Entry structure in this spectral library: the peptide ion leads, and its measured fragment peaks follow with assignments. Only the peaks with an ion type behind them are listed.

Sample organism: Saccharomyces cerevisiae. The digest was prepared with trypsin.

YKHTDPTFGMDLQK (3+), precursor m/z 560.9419
(101.071 19) = imm. Q
(110.072 29) = imm. H
(120.081 66) = imm. F
(129.103 100) = y1-H2O
(130.088 12) = y1-NH3
(136.076 37) = imm. Y
(147.113 30) = y1
(171.115 14) = int. PT-CO
(199.110 9) = int. PT
(242.154 10) = int. LQ
(258.148 14) = y2-NH3
(275.174 9) = y2
(304.100 12) = int. GMD
(354.146 15) = int. HTD
(503.288 12) = y4
(634.331 11) = y5
(645.301 22) = b5
(691.349 55) = y6
(838.415 35) = y7
(843.415 13) = b7
(939.479 10) = y8
Reliability: 0.99

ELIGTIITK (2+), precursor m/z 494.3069
(102.055 20) = a1
(129.103 40) = y1-H2O
(130.086 22) = y1-NH3
(147.113 30) = y1
(215.140 92) = a2
(243.135 31) = b2
(248.161 33) = y2
(254.151 25) = int. IGT-H2O
(272.163 18) = int. IGT
(361.246 19) = y3
(385.247 16) = int. LIGT
(614.388 17) = y6-H2O
(632.401 100) = y6
(745.485 51) = y7
Reliability: 0.99